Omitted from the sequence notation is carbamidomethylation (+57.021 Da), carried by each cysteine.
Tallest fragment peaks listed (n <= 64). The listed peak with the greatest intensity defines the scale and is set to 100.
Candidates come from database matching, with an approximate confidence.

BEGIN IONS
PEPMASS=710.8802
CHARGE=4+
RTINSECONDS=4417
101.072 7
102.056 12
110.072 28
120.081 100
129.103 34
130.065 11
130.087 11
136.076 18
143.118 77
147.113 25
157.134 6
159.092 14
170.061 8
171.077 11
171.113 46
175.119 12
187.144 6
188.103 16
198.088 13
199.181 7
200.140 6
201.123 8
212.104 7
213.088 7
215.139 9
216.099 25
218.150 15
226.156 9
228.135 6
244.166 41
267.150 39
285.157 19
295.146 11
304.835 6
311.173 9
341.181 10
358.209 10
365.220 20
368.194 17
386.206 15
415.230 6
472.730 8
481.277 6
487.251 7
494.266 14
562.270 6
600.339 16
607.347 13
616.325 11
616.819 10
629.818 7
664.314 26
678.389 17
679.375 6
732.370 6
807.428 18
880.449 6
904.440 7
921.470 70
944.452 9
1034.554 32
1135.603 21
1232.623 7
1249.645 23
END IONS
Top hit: [Acetyl]-LDELKVAQAPWKAVNTLNEALEFAK [0.90]
Elemental formula: C130H206N32O39 | Theoretical neutral mass: 2839.5120 Da | Protein match: Carbamoyl-phosphate synthase [ammonia], mitochondrial (CPS1, P31327) | Residues: 1096-1120 | Residues whose order the peaks leave open: L1-V14
Ion assignments:
m/z 120.081: immonium F
m/z 921.470: y8
m/z 129.103: y1-H2O
m/z 1034.554: y9
m/z 147.113: y1
m/z 1249.645: y11
m/z 1135.603: y10
m/z 365.220: y3
m/z 285.157: internal AVN
m/z 807.428: y7
m/z 678.389: y6
m/z 368.194: internal AQAP
m/z 218.150: y2
m/z 386.206: internal AVNT
m/z 494.266: y4
m/z 159.092: immonium W
m/z 607.347: y5
m/z 102.056: immonium E
m/z 616.325: y11-H2O++
m/z 130.087: y1-NH3
m/z 616.819: y11-NH3++
m/z 201.123: y2-NH3
m/z 1232.623: y11-NH3
m/z 101.072: immonium Q
m/z 904.440: y8-NH3
m/z 200.140: y2-H2O

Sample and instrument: The analysed material came from Homo sapiens. The sample: material: liver tissue; method: LC-MS/MS, Q Exactive HF. The data were collected using HCD fragmentation.